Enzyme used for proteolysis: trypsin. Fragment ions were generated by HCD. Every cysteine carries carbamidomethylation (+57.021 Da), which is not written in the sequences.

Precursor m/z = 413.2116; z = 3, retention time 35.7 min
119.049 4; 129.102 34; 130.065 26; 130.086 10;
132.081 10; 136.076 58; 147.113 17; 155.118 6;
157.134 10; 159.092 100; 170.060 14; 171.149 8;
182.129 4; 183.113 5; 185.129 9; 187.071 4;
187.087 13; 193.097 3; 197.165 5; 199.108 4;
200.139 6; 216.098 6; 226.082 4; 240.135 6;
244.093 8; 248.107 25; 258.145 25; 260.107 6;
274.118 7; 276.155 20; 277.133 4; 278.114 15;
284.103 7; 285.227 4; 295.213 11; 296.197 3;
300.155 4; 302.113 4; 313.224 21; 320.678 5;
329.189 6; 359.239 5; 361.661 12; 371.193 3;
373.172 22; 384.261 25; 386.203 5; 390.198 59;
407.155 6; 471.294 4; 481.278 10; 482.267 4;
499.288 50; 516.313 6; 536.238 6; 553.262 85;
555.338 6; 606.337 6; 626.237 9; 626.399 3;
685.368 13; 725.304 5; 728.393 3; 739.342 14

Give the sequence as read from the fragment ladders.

The precursor, m/z 413.2116 with charge state 3+, has neutral mass 1236.613 Da.

The y ions, taken from the C-terminus, build up from water plus a proton (19.018):
y1 147.113: +128.095 = K
y2 276.155: +129.042 = E
y3 390.198: +114.043 = N
y4 553.262: +163.064 = Y
y5 739.342: +186.080 = W
The gap from the last y ion to the whole peptide (MH+) is 498.28, which corresponds to an unread stretch

b series (read from the N-terminus; start 1.007, a proton):
b2 200.139: +199.132 = a gap, perhaps A + K
b3 313.224: +113.085 = L/I
b4 384.261: +71.037 = A
b5 499.288: +115.027 = D
b6 685.368: +186.080 = W

That gives {199.132}LADWYNEK; these steps do not settle the rest. Leu and Ile weigh the same, so both are written L.

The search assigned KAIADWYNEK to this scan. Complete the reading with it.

- KA: calculated 199.132, observed 199.132
The peptide's calculated mass is 1236.614 Da.

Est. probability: 0.99
Matched peaks: y1 +K (147.113), y2 +E (276.155), y3 +N (390.198), y4 +Y (553.262), y4 2+ (277.133), y5 +W (739.342), b2 +KA (200.139), b3 +I (313.224), b4 +A (384.261), b5 +D (499.288), b6 +W (685.368), y1-H2O (129.102), y1-NH3 (130.086), y2-H2O (258.145), y3-NH3 (373.172), y3-NH3 2+ (187.087), y4-NH3 (536.238), y5-NH3 2+ (361.661), b2-H2O (182.129), b2-NH3 (183.113), b3-H2O (295.213), b3-NH3 (296.197), b5-H2O (481.278), a3 (285.227), a5 (471.294), int AI-CO (157.134), int AI (185.129), int AD (187.071), int NE-CO (216.098), int NE-H2O (226.082), int NE (244.093), int DW-CO (274.118), int YN (278.114), int IAD (300.155), int DW (302.113), int AIAD (371.193), int YNE (407.155), Imm-Y (136.076), Imm-W (159.092)